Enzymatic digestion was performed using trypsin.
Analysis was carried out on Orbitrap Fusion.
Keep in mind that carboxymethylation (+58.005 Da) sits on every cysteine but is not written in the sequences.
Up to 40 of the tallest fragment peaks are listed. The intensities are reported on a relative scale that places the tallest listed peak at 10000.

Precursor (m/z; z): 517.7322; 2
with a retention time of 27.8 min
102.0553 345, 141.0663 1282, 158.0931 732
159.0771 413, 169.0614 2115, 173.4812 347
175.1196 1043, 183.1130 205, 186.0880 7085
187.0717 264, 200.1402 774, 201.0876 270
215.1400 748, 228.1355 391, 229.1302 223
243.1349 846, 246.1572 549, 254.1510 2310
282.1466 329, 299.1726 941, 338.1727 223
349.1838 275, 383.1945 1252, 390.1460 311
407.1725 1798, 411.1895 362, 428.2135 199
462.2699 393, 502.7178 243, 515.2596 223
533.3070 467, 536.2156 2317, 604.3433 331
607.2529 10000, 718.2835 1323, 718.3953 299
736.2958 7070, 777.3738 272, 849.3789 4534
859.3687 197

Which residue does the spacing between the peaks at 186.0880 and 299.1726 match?
Gap: 113.0846 | Match: leucine or isoleucine (L/I) | Residue mass: 113.0841

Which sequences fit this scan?
ANLEAECAR (confidence 99%)

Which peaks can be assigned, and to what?
102.06 imm(E), 158.09 a2, 169.06 b2-17, 175.12 y1, 186.09 b2, 200.14 internal-NL-28, 201.09 internal-EA, 215.14 internal-LE-28, 228.14 internal-NL, 229.13 y2-17, 243.13 internal-LE, 246.16 y2, 282.15 b3-17, 299.17 b3, 390.15 y3-17, 407.17 y3, 411.19 b4-17, 428.21 b4, 536.22 y4, 607.25 y5, 718.28 y6-18, 736.30 y6, 849.38 y7